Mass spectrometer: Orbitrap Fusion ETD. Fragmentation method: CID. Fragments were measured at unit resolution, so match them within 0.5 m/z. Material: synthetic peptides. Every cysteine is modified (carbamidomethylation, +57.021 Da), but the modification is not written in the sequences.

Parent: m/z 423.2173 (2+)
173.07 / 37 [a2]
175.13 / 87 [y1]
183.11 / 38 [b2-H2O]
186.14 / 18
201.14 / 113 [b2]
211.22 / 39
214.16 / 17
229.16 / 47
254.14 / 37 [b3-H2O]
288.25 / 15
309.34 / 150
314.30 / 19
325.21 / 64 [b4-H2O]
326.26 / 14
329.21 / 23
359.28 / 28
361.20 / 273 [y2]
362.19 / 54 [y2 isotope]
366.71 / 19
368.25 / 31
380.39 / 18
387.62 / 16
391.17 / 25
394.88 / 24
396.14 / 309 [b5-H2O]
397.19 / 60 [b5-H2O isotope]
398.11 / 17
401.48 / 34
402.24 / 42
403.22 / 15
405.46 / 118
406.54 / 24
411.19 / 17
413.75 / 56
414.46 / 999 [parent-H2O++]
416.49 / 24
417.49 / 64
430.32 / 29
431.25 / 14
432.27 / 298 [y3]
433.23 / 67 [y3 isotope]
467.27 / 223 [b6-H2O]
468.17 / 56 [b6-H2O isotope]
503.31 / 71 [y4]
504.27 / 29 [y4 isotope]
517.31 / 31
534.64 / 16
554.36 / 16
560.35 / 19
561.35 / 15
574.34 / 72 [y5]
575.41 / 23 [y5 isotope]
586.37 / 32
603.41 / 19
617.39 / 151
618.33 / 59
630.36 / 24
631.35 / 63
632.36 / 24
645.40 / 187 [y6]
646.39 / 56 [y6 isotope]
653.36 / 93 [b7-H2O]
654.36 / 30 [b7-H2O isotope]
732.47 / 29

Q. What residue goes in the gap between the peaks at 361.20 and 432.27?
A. Gap: 71.07 | Match: alanine (A) | Residue mass: 71.04

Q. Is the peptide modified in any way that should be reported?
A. The answer is no.

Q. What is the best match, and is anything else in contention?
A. EAAAAAWR
Certainty: 99%

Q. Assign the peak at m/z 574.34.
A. That peak, m/z 574.34, is y5: the last 5 residues (AAAWR), charge 1+.

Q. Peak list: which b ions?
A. b2.

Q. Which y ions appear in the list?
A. y1, y2, y3, y4, y5 and y6.

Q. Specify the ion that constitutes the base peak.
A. That peak, m/z 414.46, is parent-H2O++: the whole peptide after loss of water.